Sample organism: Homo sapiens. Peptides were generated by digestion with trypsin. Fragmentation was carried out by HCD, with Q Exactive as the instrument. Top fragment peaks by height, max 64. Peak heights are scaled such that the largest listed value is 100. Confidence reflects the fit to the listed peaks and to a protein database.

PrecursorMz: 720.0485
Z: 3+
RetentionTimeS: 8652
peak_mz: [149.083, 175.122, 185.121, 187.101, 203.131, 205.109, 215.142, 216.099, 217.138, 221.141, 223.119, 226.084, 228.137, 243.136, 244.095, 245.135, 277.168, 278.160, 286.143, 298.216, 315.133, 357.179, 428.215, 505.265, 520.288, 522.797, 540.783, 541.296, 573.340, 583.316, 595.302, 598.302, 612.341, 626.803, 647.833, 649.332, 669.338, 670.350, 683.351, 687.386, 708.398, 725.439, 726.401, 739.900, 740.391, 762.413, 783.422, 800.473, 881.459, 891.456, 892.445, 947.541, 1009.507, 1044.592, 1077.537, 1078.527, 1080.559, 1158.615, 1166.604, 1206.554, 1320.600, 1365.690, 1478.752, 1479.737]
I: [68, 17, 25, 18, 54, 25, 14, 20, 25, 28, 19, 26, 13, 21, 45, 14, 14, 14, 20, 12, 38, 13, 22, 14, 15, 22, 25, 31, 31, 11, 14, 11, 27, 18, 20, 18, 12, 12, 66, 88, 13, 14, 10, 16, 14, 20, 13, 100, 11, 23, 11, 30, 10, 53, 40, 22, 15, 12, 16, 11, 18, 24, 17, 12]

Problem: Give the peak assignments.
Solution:
* 278.160 = y2
* 520.288 = y4
* 649.332 = y5
* 762.413 = y6
* 891.456 = y7
* 1077.537 = y9
* 1206.554 = y10
* 1320.600 = y11
* 244.095 = b2
* 315.133 = b3
* 428.215 = b4
* 541.296 = b5
* 612.341 = b6
* 725.439 = b7
* 226.084 = b2-H2O
* 595.302 = b6-NH3
* 708.398 = b7-NH3
* 216.099 = a2
* 298.216 = internal ALI
* 357.179 = internal LNE

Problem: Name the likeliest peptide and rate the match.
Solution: NEALIALLNEGEELEELMK, probability 99%
Another precursor seems to contribute: LGDPAEYAHLVQAIIENPFLNGEVIR [z=4] - y1 175.122, b3 286.143, y5 573.340, y6 687.386, y7 800.473, y8 947.541, y9 1044.592, b13 1365.690